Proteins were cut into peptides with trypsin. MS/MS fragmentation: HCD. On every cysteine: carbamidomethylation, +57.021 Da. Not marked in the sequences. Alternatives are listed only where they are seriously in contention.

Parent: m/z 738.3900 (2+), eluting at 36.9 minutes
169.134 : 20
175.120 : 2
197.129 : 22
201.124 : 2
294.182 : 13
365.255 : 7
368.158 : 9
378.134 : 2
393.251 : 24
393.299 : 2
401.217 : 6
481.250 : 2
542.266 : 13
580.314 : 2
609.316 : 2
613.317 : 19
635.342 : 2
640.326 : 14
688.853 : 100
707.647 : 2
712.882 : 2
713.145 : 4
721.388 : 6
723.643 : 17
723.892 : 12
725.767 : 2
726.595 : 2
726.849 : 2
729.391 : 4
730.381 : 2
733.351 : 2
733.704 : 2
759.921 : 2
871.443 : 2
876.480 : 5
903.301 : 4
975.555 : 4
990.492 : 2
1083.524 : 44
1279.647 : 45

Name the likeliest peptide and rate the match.
VPPVPDYVAHPER
Estimated probability: 99%

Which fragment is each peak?
  169.13 a2
  175.12 y1
  197.13 b2
  294.18 b3
  365.26 a4
  393.25 b4
  401.22 y3
  542.27 y9^2
  609.32 y5
  640.33 y11^2
  688.85 y12^2
  871.44 y7
  1083.52 y9
  1279.65 y11

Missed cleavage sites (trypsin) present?
No missed sites.